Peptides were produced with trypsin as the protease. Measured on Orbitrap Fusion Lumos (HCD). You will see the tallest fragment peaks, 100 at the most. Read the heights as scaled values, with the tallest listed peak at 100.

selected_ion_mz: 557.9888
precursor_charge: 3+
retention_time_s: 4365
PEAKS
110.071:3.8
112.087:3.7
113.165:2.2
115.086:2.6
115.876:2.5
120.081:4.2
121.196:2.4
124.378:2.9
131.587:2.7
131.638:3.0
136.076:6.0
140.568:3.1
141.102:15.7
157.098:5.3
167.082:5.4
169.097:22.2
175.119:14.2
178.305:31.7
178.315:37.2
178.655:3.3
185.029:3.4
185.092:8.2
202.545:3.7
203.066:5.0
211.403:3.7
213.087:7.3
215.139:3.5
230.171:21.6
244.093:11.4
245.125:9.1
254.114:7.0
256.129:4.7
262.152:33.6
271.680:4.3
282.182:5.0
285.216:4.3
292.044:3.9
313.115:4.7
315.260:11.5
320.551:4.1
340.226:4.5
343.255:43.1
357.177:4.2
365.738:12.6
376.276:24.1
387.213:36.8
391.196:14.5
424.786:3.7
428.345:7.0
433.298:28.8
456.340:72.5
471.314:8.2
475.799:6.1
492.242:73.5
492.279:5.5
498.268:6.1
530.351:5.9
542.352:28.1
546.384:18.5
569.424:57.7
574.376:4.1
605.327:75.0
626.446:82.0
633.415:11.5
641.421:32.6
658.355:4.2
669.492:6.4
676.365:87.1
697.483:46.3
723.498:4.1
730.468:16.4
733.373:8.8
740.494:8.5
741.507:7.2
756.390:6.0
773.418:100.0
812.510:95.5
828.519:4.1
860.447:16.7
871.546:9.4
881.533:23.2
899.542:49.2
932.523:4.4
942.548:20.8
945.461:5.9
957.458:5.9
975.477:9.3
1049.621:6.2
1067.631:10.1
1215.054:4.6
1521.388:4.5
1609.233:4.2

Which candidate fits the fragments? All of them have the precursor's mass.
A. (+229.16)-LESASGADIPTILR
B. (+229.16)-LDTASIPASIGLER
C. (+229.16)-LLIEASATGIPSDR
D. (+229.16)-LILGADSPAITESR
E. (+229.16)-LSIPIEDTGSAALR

The peptide is (+229.16)-LILGADSPAITESR (D).

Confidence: confident, 99%
Fragment ions: 112.087 = imm R-17 | 141.102 = PA-28 internal | 157.098 = SP-28 internal | 167.082 = SP-18 internal | 169.097 = PA internal | 175.119 = y1 | 185.092 = SP internal | 203.066 = DS internal | 215.139 = IT internal | 230.171 = whole tag | 244.093 = GAD internal | 245.125 = y2-17 | 256.129 = SPA internal | 262.152 = y2 | 282.182 = PAI internal | 315.260 = a1 | 343.255 = b1 | 357.177 = LGAD internal | 387.213 = y7^2 | 391.196 = y3 | 428.345 = a2 | 456.340 = b2 | 492.242 = y4 | 569.424 = b3 | 605.327 = y5 | 626.446 = b4 | 658.355 = y6-18 | 669.492 = a5 | 676.365 = y6 | 697.483 = b5 | 756.390 = y7-17 | 773.418 = y7 | 812.510 = b6 | 860.447 = y8 | 871.546 = a7 | 881.533 = b7-18 | 899.542 = b7 | 957.458 = y9-18 | 975.477 = y9 | 1049.621 = b9-18 | 1067.631 = b9